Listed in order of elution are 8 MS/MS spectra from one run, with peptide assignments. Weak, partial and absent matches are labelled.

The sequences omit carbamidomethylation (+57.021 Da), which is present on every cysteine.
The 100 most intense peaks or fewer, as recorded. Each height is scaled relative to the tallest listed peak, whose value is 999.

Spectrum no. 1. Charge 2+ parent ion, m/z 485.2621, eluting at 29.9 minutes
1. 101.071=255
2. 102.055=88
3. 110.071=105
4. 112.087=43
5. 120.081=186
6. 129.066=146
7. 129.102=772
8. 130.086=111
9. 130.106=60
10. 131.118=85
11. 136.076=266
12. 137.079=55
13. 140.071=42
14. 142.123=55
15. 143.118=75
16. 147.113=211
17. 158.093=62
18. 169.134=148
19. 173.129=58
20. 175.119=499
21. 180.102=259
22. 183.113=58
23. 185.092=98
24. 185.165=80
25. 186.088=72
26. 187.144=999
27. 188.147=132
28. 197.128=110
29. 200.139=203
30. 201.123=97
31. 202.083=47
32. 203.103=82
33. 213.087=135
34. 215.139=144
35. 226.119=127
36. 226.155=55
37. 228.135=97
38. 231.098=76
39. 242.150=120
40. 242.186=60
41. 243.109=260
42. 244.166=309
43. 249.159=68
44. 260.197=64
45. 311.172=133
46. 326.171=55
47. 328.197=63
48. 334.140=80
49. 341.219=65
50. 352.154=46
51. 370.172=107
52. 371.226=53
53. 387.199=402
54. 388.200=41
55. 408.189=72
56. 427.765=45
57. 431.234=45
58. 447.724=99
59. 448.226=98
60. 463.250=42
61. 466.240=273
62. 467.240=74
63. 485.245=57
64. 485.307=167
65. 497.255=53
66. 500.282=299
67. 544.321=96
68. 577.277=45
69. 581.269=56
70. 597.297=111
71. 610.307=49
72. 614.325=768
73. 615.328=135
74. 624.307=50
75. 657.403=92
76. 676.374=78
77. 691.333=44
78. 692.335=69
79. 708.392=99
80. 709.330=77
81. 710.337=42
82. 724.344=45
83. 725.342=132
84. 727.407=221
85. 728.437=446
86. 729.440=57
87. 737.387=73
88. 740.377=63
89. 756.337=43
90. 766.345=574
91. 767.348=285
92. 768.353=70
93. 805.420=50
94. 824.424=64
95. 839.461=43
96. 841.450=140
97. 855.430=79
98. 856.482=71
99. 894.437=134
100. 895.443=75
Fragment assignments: 147.113 is y1+ +K; 244.166 is y2+ +P; 708.392 is y6+; 855.430 is y7+ +M[Oxidation]; 129.102 is y1-H2O+; 130.086 is y1-NH3+; 226.155 is y2-H2O+; 197.128 is b2-CH4SO+; 136.076 is Y immonium; 130.106 is y1-H2O+ isotope; 137.079 is Y immonium isotope
Match: LM[Oxidation]STYLPK as its M+1 isotope, probability 55%; QNLPVNER, probability 10%
More than one sequence is compatible with the scan.
Measured neutral mass: 968.510 Da (M+1 peak)

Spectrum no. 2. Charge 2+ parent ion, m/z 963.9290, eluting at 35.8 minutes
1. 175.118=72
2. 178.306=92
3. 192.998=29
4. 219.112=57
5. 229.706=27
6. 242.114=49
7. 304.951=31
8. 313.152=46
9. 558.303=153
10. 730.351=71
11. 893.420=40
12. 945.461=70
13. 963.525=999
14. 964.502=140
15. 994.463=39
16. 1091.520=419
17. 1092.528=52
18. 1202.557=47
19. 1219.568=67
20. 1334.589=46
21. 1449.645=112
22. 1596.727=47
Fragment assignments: 175.118 is y1+ +R; 558.303 is y5+; 730.351 is y7+ +GD; 893.420 is y8+ +Y; 994.463 is y9+ +T; 1091.520 is y10+ +P; 1219.568 is y11+ +Q; 1334.589 is y12+ +N[Deamidated]; 1449.645 is y13+ +N[Deamidated]; 1596.727 is y14+ +F; 1202.557 is y11-NH3+; 242.114 is b3-H2O+; 313.152 is b4-H2O+; 219.112 is internal-AF; 1092.528 is y10+ isotope
Match: TGTAFN[Deamidated]N[Deamidated]QPTYGDNPTAR, probability 95%
Calculated monoisotopic mass: 1925.8391 Da; Bond coverage: 10 of 17; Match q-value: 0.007; Measured neutral mass: 1925.843 Da

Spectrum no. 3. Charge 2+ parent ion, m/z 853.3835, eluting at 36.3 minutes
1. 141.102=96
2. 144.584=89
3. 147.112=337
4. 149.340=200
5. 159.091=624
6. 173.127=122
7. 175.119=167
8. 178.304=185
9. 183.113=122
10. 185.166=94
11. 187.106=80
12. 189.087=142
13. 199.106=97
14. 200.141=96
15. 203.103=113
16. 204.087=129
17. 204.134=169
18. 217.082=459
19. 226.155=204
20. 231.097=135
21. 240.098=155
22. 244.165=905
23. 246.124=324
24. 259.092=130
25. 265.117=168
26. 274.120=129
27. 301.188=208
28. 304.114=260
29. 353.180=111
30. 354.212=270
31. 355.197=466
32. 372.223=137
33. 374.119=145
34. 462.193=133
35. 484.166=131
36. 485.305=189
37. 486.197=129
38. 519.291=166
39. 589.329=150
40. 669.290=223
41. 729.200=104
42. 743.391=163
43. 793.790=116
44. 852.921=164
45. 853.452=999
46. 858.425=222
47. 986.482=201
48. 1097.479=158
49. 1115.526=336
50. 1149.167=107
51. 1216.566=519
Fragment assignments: 147.112 is y1+ +K; 244.165 is y2+ +P; 372.223 is y3+ +Q; 485.305 is y4+ +I; 743.391 is y6+ +EE; 858.425 is y7+ +N[Deamidated]; 986.482 is y8+ +Q; 1115.526 is y9+ +E; 1216.566 is y10+ +T; 217.082 is b2+ +TD; 304.114 is b3+ +S; 226.155 is y2-H2O+; 354.212 is y3-H2O+; 355.197 is y3-NH3+; 189.087 is a2+; 203.103 is internal-TE-CO; 231.097 is internal-TE; 246.124 is internal-SW-CO; 259.092 is internal-EE; 274.120 is internal-SW; 374.119 is internal-N[Deamidated]EE; 159.091 is W immonium
Match: TDSWTEQN[Deamidated]EEIQPK, probability 98%
Calculated monoisotopic mass: 1704.7479 Da; Bond coverage: 11 of 13; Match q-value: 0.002; Measured neutral mass: 1704.752 Da

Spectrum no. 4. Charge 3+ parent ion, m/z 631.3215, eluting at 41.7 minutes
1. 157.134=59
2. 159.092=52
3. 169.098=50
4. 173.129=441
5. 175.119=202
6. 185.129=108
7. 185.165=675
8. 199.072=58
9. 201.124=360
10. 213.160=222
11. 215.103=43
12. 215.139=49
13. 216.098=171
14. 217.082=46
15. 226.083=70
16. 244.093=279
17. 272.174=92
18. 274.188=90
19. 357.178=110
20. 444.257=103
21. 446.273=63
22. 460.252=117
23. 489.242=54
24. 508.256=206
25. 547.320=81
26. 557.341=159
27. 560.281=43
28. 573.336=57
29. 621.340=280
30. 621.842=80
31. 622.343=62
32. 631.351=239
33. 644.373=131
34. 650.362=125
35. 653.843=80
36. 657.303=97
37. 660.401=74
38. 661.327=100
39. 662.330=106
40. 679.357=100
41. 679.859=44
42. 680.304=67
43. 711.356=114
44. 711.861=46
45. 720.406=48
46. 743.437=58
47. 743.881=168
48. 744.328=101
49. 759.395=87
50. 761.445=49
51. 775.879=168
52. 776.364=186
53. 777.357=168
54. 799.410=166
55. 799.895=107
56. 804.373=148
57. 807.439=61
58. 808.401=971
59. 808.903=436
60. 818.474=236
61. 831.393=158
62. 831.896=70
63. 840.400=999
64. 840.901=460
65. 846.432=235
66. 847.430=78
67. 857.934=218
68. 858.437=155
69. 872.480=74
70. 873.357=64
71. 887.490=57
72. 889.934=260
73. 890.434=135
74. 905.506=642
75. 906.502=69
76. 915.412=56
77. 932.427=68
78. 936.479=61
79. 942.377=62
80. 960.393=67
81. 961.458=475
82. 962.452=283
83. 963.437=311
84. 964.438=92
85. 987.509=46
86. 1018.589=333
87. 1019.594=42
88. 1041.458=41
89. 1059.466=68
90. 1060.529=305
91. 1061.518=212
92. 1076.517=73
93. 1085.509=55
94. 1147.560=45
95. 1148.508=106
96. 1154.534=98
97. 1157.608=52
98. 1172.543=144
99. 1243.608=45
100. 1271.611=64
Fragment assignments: 175.119 is y1+ +R; 274.188 is y2+ +V; 508.256 is y4+ +SM[Oxidation]; 621.340 is y5+ +L; 720.406 is y6+ +V; 807.439 is y7+ +S; 936.479 is y8+ +E; 653.843 is y11++ +RVD; 711.356 is y12++ +N[Deamidated]; 775.879 is y13++ +E; 840.400 is y14++ +E; 889.934 is y15++ +V; 213.160 is b2+ +LV; 1085.509 is b9+; 1172.543 is b10+ +S; 1271.611 is b11+ +V; 444.257 is y4-CH4SO+; 557.341 is y5-CH4SO+; 743.437 is y7-CH4SO+; 872.480 is y8-CH4SO+; 987.509 is y9-CH4SO+; 621.842 is y11-CH4SO++; 679.357 is y12-CH4SO++; 743.881 is y13-CH4SO++; 808.401 is y14-CH4SO++; 831.393 is y14-H2O++; 857.934 is y15-CH4SO++; 1154.534 is b10-H2O+; 185.165 is a2+; 622.343 is y11-CH4SO++ isotope; 679.859 is y12-CH4SO++ isotope; 711.861 is y12++ isotope; 808.903 is y14-CH4SO++ isotope; 831.896 is y14-H2O++ isotope; 840.901 is y14++ isotope; 858.437 is y15-CH4SO++ isotope; 890.434 is y15++ isotope
Match: LVEEN[Deamidated]RVDESVLSM[Oxidation]VR, probability 99%
Calculated monoisotopic mass: 1890.9357 Da; Bond coverage: 12 of 15; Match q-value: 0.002; Measured neutral mass: 1890.943 Da

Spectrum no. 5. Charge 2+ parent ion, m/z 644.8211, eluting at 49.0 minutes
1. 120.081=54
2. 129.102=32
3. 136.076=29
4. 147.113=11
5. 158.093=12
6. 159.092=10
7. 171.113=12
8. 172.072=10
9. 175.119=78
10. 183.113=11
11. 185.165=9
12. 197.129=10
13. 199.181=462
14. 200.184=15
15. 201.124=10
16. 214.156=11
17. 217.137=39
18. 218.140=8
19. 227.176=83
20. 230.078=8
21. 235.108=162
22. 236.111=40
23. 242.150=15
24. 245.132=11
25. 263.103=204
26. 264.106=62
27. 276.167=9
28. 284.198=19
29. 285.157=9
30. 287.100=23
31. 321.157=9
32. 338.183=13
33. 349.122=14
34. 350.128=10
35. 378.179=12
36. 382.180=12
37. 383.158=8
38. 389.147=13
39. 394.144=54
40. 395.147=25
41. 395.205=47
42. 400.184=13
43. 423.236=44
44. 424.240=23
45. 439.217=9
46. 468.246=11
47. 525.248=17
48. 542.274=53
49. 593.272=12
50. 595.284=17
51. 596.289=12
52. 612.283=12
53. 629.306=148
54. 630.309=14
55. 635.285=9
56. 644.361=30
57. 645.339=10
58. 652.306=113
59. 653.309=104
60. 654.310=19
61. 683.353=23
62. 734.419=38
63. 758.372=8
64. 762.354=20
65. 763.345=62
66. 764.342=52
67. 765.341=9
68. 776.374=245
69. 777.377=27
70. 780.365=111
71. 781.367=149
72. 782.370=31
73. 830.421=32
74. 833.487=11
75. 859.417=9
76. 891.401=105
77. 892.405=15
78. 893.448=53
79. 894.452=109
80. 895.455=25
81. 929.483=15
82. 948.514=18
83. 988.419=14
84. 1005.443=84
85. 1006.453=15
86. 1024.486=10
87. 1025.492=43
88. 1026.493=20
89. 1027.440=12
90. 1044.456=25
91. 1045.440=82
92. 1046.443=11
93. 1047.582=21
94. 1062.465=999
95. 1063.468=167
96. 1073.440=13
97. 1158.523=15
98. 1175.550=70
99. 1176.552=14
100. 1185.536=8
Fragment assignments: 175.119 is y1+ +R; 338.183 is y2+ +Y; 395.205 is y3+ +G; 542.274 is y4+ +F; 629.306 is y5+ +S; 776.374 is y6+ +F; 891.401 is y7+ +N[Deamidated]; 1005.443 is y8+ +N; 1062.465 is y9+ +G; 1175.550 is y10+ +I; 227.176 is b2+ +LI; 284.198 is b3+ +G; 158.093 is y1-NH3+; 321.157 is y2-NH3+; 378.179 is y3-NH3+; 525.248 is y4-NH3+; 612.283 is y5-NH3+; 988.419 is y8-NH3+; 1044.456 is y9-H2O+; 1045.440 is y9-NH3+; 1158.523 is y10-NH3+; 199.181 is a2+; 171.113 is internal-IG; 172.072 is internal-GN; 230.078 is internal-NN[Deamidated]; 235.108 is internal-FS; 263.103 is internal-N[Deamidated]F; 285.157 is internal-IGN; 287.100 is internal-GNN[Deamidated]; 382.180 is internal-FSF; 400.184 is internal-IGNN[Deamidated]; 120.081 is F immonium; 136.076 is Y immonium; 200.184 is a2+ isotope; 236.111 is internal-FS isotope; 264.106 is internal-N[Deamidated]F isotope; 630.309 is y5+ isotope; 777.377 is y6+ isotope; 892.405 is y7+ isotope; 1006.453 is y8+ isotope; 1046.443 is y9-NH3+ isotope; 1063.468 is y9+ isotope; 1176.552 is y10+ isotope
Match: LIGNN[Deamidated]FSFGYR, probability 98%
Calculated monoisotopic mass: 1287.6248 Da; Bond coverage: 10 of 10; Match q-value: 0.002; Measured neutral mass: 1287.628 Da

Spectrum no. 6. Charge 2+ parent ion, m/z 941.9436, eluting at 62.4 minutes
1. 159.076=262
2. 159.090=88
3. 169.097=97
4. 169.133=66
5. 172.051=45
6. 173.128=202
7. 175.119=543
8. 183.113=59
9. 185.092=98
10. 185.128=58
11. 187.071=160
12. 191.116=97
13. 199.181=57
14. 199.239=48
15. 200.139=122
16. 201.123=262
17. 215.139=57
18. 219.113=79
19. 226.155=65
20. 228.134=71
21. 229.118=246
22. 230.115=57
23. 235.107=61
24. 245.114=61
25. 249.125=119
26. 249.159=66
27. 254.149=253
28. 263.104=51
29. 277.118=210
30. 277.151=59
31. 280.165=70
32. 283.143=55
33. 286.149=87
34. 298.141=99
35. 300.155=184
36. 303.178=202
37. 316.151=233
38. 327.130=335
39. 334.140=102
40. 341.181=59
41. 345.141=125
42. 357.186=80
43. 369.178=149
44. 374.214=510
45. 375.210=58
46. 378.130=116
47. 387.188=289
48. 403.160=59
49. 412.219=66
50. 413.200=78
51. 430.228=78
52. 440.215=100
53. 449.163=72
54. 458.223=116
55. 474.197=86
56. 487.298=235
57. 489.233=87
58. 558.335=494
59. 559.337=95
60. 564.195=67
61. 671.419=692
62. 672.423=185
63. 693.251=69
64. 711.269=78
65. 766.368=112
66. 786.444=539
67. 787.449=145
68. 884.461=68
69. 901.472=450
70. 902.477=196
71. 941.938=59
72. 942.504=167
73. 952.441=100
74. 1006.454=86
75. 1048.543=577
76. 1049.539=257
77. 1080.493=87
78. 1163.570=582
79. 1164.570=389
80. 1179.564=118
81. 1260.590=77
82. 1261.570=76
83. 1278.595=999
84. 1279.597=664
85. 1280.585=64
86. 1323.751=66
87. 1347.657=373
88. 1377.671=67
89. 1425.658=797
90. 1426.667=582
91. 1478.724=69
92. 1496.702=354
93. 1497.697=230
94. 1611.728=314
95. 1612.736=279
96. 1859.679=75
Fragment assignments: 175.119 is y1+ +R; 303.178 is y2+ +Q; 374.214 is y3+ +A; 487.298 is y4+ +L; 558.335 is y5+ +A; 671.419 is y6+ +I; 786.444 is y7+ +N[Deamidated]; 901.472 is y8+ +D; 1048.543 is y9+ +F; 1163.570 is y10+ +N[Deamidated]; 1278.595 is y11+ +D; 1425.658 is y12+ +F; 1496.702 is y13+ +A; 1611.728 is y14+ +D; 159.076 is b2+ +AS; 387.188 is b4+ +ID; 458.223 is b5+ +A; 286.149 is y2-NH3+; 357.186 is y3-NH3+; 1260.590 is y11-H2O+; 1261.570 is y11-NH3+; 254.149 is b3-H2O+; 369.178 is b4-H2O+; 440.215 is b5-H2O+; 430.228 is a5+; 941.938 is parent++; 173.128 is internal-SI-CO; 183.113 is internal-SI-H2O; 185.128 is internal-IA; 187.071 is internal-DA; 191.116 is internal-AF-CO; 201.123 is internal-SI; 219.113 is internal-AF; 229.118 is internal-ID; 235.107 is internal-FD-CO; 263.104 is internal-FD; 298.141 is internal-SID-H2O; 300.155 is internal-IDA; 316.151 is internal-SID; 334.140 is internal-DAF; 378.130 is internal-FDN[Deamidated]; 449.163 is internal-DAFD; 559.337 is y5+ isotope; 672.423 is y6+ isotope; 787.449 is y7+ isotope; 902.477 is y8+ isotope; 1049.539 is y9+ isotope; 1164.570 is y10+ isotope; 1279.597 is y11+ isotope; 1426.667 is y12+ isotope; 1497.697 is y13+ isotope; 1612.736 is y14+ isotope
Match: ASIDAFDN[Deamidated]FDN[Deamidated]IALAQR, probability 99%
Calculated monoisotopic mass: 1881.8745 Da; Bond coverage: 15 of 16; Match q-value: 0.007; Measured neutral mass: 1881.873 Da

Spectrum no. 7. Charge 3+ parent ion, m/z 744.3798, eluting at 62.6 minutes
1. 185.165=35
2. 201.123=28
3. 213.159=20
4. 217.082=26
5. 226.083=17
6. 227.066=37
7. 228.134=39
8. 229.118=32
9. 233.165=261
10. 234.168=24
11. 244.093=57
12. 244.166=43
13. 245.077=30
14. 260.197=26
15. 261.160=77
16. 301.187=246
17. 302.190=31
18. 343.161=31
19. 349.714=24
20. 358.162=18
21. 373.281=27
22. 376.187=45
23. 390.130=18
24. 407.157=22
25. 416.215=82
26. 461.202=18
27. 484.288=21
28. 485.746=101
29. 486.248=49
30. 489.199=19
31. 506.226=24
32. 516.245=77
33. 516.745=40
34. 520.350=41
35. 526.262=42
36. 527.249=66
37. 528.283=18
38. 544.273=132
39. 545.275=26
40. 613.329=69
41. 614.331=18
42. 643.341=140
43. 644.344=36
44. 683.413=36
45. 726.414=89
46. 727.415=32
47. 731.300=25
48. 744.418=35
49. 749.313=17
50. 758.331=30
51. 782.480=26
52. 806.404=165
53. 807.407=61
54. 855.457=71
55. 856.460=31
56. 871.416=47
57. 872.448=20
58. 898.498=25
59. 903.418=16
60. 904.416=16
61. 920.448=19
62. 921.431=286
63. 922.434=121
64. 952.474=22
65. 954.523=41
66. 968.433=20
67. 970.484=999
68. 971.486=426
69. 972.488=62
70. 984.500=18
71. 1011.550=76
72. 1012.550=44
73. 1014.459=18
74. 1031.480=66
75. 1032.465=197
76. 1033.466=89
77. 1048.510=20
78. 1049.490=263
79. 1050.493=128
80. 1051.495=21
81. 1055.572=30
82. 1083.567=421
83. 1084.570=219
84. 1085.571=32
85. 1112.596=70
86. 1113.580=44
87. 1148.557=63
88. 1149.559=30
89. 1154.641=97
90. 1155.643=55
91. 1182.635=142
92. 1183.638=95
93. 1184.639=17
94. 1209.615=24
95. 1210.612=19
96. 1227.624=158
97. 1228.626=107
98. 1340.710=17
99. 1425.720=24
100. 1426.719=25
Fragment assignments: 244.166 is y2+ +PK; 301.187 is y3+ +G; 416.215 is y4+ +N[Deamidated]; 544.273 is y5+ +Q; 643.341 is y6+ +V; 806.404 is y7+ +Y; 921.431 is y8+ +N[Deamidated]; 1049.490 is y9+ +Q; 1148.557 is y10+ +V; 213.159 is b2+ +VL; 484.288 is b4+ +RD; 613.329 is b5+ +E; 726.414 is b6+ +L; 855.457 is b7+ +E; 970.484 is b8+ +D; 485.746 is b8++; 1083.567 is b9+ +L; 1182.635 is b10+ +V; 1425.720 is b12+ +QN[Deamidated]; 527.249 is y5-NH3+; 1032.465 is y9-NH3+; 952.474 is b8-H2O+; 185.165 is a2+; 1055.572 is a9+; 1154.641 is a10+; 201.123 is internal-DL-CO; 217.082 is internal-DE-CO; 227.066 is internal-DE-H2O; 228.134 is internal-VQ; 229.118 is internal-DL; 244.093 is internal-QN[Deamidated]; 245.077 is internal-DE; 343.161 is internal-VQN[Deamidated]; 358.162 is internal-DEL; 407.157 is internal-QN[Deamidated]Y; 506.226 is internal-VQN[Deamidated]Y; 302.190 is y3+ isotope; 486.248 is b8++ isotope; 545.275 is y5+ isotope; 614.331 is b5+ isotope; 644.344 is y6+ isotope; 727.415 is b6+ isotope; 807.407 is y7+ isotope; 856.460 is b7+ isotope; 922.434 is y8+ isotope; 971.486 is b8+ isotope; 972.488 is b8+ 2nd isotope; 1033.466 is y9-NH3+ isotope; 1050.493 is y9+ isotope; 1051.495 is y9+ 2nd isotope; 1084.570 is b9+ isotope; 1085.571 is b9+ 2nd isotope; 1149.559 is y10+ isotope; 1155.643 is a10+ isotope; 1183.638 is b10+ isotope; 1184.639 is b10+ 2nd isotope; 1426.719 is b12+ isotope
Match: VLRDELEDLVQN[Deamidated]YVQN[Deamidated]GPK, probability 98%
Calculated monoisotopic mass: 2230.1117 Da; Bond coverage: 15 of 18; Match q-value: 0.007; Measured neutral mass: 2230.118 Da

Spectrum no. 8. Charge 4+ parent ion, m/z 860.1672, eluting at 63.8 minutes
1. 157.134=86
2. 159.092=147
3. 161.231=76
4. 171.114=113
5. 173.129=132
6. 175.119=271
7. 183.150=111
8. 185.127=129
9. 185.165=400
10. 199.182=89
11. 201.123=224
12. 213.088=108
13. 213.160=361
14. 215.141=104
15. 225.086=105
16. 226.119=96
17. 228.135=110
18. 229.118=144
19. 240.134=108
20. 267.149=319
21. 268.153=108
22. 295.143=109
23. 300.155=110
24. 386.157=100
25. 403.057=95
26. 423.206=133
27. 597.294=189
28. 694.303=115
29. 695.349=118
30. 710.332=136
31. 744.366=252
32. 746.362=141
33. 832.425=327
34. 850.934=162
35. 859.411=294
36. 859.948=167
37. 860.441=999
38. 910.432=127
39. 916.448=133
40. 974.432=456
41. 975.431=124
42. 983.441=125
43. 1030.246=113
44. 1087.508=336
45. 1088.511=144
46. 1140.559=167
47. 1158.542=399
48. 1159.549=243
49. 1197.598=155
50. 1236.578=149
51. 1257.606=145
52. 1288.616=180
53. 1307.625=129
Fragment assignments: nothing assigned
Match: not identified
Measured neutral mass: 3436.640 Da

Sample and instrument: Enzyme used for proteolysis: trypsin. Mass spectrometer: Orbitrap Fusion Lumos.